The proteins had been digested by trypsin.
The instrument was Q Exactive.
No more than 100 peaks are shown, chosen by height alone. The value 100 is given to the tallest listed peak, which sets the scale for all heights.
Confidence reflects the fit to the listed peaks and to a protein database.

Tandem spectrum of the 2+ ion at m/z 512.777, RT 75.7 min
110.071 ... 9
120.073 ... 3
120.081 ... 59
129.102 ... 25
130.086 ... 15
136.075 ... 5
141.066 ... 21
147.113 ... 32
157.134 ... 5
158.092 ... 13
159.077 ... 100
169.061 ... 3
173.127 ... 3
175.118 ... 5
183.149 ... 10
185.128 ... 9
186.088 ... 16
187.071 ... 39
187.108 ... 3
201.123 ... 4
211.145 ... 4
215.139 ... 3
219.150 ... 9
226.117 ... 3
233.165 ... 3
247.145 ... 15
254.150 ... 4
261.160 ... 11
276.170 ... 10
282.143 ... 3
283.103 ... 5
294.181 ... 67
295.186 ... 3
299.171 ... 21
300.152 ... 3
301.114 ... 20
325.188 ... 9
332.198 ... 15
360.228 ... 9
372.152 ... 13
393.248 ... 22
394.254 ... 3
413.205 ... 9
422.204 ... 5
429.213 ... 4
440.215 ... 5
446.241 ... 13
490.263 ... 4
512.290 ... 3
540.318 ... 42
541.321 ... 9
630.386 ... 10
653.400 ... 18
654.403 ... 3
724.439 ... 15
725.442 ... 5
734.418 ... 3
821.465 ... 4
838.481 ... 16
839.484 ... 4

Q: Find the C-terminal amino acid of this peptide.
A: Lysine (K).

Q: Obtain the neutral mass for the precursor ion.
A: 1023.539 Da, which is the difference m/z − 1.00728 multiplied by 2.

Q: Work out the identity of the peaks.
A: 147.113 [y1] | 294.181 [y2] | 393.248 [y3] | 540.318 [y4] | 653.400 [y5] | 724.439 [y6] | 838.481 [y7] | 187.071 [b2] | 301.114 [b3] | 372.152 [b4] | 129.102 [y1-H2O] | 130.086 [y1-NH3] | 276.170 [y2-H2O] | 169.061 [b2-H2O] | 283.103 [b3-H2O] | 159.077 [a2] | 157.134 [int AI-CO] | 158.092 [int AN-CO] | 185.128 [int AI] | 186.088 [int AN] | 219.150 [int FV-CO] | 233.165 [int IF-CO] | 247.145 [int FV] | 261.160 [int IF] | 299.171 [int NAI] | 332.198 [int AIF] | 360.228 [int IFV] | 446.241 [int NAIF] | 120.081 [F immonium] | 295.186 [y2 iso1] | 394.254 [y3 iso1] | 541.321 [y4 iso1] | 654.403 [y5 iso1] | 725.442 [y6 iso1] | 839.484 [y7 iso1]

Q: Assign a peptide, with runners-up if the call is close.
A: DANAIFVFK, probability 99%

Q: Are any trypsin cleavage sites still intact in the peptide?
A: There are none.

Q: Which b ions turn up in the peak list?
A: b2, b3 and b4.

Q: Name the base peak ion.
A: At m/z 159.077 the ion is a2, which denotes the first 2 residues (DA), charge 1+, minus CO.